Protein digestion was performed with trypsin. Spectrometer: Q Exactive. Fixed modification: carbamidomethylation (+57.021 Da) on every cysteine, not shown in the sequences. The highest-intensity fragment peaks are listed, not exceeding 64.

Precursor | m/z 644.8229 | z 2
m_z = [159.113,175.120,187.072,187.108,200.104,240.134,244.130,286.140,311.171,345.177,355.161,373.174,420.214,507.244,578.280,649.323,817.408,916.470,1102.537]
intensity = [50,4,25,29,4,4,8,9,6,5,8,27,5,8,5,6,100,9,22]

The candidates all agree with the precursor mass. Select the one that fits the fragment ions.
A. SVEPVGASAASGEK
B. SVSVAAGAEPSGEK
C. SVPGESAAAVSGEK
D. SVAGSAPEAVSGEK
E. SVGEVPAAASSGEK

The answer is E.

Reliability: 99%
Fragment assignments: 159.113: a2+; 187.072: GE internal; 187.108: b2+; 240.134: PAA internal; 244.130: b3+; 286.140: VGE internal; 311.171: PAAA internal; 345.177: a4+; 355.161: b4-H2O+; 373.174: b4+; 420.214: y4+; 507.244: y5+; 578.280: y6+; 649.323: y7+; 817.408: y9+; 916.470: y10+; 1102.537: y12+